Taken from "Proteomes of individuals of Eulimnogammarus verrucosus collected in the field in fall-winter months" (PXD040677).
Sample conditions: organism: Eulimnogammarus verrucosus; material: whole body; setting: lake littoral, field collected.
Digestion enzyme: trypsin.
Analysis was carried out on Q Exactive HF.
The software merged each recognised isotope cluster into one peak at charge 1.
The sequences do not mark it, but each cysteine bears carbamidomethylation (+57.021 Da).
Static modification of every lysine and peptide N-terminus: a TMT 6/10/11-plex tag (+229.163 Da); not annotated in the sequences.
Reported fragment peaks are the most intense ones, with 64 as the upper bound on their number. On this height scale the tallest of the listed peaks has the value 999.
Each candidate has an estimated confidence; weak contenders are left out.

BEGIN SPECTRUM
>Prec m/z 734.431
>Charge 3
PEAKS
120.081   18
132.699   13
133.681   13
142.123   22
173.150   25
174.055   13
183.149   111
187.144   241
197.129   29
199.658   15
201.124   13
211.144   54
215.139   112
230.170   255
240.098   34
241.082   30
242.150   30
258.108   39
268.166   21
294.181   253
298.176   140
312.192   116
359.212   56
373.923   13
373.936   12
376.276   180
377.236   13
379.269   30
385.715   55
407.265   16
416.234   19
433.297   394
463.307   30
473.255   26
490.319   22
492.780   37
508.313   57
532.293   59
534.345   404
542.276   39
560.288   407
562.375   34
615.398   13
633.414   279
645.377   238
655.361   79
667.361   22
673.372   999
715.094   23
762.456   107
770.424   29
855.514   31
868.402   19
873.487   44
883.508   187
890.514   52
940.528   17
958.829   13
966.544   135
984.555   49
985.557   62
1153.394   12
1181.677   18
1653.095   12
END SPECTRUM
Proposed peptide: EGGSIPITITLQEVTGK (prob. 0.99)
Modifications: only the fixed ones; Chemical formula: C92[13C]8H171N21[15N]2O31; Monoisotopic mass: 2200.2720 Da; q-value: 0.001; Measured neutral mass: 2200.271 Da; Residues whose order the peaks leave open: I9-L11
Labelled peaks:
y(1): 376.28
y(2): 433.30
y(3): 534.35
y(4): 633.41
y(5): 762.46
y(6): 890.51
b(1): 359.21
b(2): 416.23
b(3): 473.26
b(4): 560.29
b(5): 673.37
b(6): 770.42
b(7): 883.51
b(8): 984.56
y(4)-H2O: 615.40
y(6)-NH3: 873.49
b(4)-H2O: 542.28
b(5)-H2O: 655.36
b(8)-H2O: 966.54
a(4): 532.29
a(5): 645.38
a(7): 855.51
IP-CO internal: 183.15
IT-CO internal: 187.14
IT-H2O internal: 197.13
SI internal: 201.12
IP internal: 211.14
IT internal: 215.14
QE-H2O internal: 240.10
LQ internal: 242.15
QE internal: 258.11
PIT-H2O internal: 294.18
SIP internal: 298.18
PIT internal: 312.19
cleaved tag: 230.17